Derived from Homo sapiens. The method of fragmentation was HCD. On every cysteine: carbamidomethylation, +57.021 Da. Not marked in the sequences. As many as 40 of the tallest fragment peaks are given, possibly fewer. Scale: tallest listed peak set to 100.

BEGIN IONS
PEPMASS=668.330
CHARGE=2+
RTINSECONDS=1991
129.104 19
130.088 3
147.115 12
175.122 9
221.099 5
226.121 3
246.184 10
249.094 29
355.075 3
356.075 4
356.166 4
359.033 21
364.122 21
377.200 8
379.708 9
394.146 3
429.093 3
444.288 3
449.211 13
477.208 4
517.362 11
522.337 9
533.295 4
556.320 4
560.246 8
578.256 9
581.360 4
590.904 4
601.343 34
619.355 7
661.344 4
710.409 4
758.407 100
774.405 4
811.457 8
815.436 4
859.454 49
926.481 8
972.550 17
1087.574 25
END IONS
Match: M(+15.99)TDITPQGVAMR
Reliability: near certain, 99%
Modified residues: oxidation on M1; Elemental formula: C54H94N16O19S2; Monoisotopic mass: 1334.6323 Da; Share of listed intensity explained: 63%; Bonds covered: 8 of 11; Residues the ladder does not order: M1-T2, G8-V9, A10-M11
Interpreted peaks: 758.41 [y7], 859.45 [y8], 249.09 [b2], 1087.57 [y10], 364.12 [b3], 972.55 [y9], 449.21 [a4], 175.12 [y1], 578.26 [b5], 379.71 [y7++], 560.25 [b5-H2O], 377.20 [y3], 221.10 [a2], 661.34 [y6], 477.21 [b4], 533.30 [y5], 226.12 [int PQ]